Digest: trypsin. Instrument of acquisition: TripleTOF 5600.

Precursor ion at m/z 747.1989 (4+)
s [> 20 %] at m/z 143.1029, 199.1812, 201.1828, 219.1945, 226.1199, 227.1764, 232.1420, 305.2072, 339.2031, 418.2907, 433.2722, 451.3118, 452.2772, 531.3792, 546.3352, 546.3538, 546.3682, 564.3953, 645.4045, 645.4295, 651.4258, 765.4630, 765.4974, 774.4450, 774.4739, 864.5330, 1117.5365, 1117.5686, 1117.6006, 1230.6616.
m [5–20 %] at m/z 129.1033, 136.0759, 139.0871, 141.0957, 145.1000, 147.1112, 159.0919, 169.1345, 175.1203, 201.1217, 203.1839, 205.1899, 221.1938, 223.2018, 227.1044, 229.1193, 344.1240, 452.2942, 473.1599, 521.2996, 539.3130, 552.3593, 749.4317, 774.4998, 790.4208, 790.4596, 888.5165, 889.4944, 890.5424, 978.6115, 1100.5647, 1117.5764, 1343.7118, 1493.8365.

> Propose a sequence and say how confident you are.
(itraq8)-QIVENNDIIILTPQILVNSLK(itraq8) - confident, 99%

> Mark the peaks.
- 451.3118: y1
- 564.3953: y2
- 651.4258: y3
- 765.4630: y4
- 864.5330: y5
- 433.2722: b1
- 546.3538: b2
- 645.4295: b3
- 774.4739: b4
- 888.5165: b5
- 1117.5764: b7
- 1230.6616: b8
- 1100.5647: b7-NH3
- 339.2031: int PQI
- 473.1599: int ENND

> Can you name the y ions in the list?
y1, y2, y3, y4 and y5.

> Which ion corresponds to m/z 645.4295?
The peak at m/z 645.4295 belongs to b3, i.e. the first 3 residues (QIV), charge 1+.